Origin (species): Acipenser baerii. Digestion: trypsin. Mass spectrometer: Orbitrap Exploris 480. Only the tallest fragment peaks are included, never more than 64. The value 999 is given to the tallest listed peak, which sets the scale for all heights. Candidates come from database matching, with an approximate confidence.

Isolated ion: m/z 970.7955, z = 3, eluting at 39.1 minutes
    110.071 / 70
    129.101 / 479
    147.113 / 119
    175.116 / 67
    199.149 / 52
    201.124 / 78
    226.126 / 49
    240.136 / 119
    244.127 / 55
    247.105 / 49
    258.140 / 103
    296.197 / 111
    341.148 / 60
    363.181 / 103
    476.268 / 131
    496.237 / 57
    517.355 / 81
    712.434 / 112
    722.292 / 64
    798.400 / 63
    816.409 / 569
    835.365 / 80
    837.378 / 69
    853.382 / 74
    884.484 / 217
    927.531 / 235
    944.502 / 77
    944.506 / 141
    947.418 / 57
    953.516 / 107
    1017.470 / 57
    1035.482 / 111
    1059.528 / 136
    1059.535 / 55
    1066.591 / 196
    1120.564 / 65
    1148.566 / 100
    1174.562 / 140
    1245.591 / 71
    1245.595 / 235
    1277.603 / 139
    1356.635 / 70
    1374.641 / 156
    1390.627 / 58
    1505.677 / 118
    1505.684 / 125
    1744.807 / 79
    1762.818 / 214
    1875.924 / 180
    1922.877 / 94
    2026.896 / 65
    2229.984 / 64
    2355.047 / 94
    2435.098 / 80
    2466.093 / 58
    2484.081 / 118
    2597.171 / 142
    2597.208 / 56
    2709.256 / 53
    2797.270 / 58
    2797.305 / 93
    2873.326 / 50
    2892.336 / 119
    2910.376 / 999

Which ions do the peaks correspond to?
ion	m/z
y1-H2O+	129.101
y1+	147.113
b2+	201.124
DK internal	244.127
b3-H2O+	296.197
PQD internal	341.148
y4+	476.268
b6+	712.434
y7-H2O+	798.400
y7+	816.409
b8+	884.484
y8+	944.506
b9-H2O+	1017.470
b9+	1035.482
y9+	1059.535
a10+	1120.564
b10+	1148.566
y10+	1174.562
y11+	1245.595
b11+	1277.603
y12-H2O+	1356.635
y12+	1374.641
y24-NH3++	1390.627
y13+	1505.677
y15-H2O+	1744.807
y15+	1762.818
y17+	2026.896
y20+	2355.047
b21+	2435.098
y21-H2O+	2466.093
y21+	2484.081
y22+	2597.171
y24+	2797.270
precursor+	2910.376

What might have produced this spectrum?
LSIIERGDC[Trioxidation]IEKMEADDKPQDLSEK
Assignment confidence: 90%

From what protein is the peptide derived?
Serum albumin 2 (EOD39_11471, A0A662YVA5, Acipenser ruthenus), residues 345 to 369.

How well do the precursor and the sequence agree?
Expected m/z 970.7951; deviation +0.4 ppm.

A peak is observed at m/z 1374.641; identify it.
The identity of the m/z 1374.641 peak is y12+: the last 12 residues (EADDKPQDLSEK), charge 1+.